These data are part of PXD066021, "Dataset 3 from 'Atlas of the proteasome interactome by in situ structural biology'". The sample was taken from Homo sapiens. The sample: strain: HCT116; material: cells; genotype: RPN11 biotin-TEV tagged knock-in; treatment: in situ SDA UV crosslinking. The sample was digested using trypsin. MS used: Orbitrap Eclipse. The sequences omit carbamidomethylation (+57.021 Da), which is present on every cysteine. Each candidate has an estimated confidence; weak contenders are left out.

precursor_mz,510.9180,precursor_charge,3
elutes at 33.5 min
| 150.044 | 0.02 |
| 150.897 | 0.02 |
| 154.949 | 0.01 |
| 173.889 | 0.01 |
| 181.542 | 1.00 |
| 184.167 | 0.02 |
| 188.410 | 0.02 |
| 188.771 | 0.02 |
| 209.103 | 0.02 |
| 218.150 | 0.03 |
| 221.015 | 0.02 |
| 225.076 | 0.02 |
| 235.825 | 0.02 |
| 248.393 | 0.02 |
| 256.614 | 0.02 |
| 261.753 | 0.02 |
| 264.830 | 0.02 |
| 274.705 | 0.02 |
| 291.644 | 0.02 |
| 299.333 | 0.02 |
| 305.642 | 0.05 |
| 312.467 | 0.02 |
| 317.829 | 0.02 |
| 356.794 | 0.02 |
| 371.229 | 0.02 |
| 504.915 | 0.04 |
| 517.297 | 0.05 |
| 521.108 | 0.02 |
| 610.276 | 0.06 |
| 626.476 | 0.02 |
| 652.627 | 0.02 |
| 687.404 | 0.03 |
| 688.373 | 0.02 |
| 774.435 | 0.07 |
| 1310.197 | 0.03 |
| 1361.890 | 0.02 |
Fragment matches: 774.435 is y8, 610.276 is b6, 517.297 is y5, 305.642 is b6²⁺, 504.915 is precursor-H2O³⁺, 687.404 is y7, 218.150 is y2, 209.103 is b2
Best match: AHIGCAM[Oxidation]SGLIADAK 0.90
Modified residues: oxidation on M7
Chemical formula: C63H107N19O21S2
Monoisotopic mass: 1529.7330 Da
Error: -0.6 ppm
Cleavages seen: 6 of 14
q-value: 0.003
Measured neutral mass: 1529.732 Da
Residues the ladder does not order: A1-H2, I3-A6, G9-L10, I11-D13, A14-K15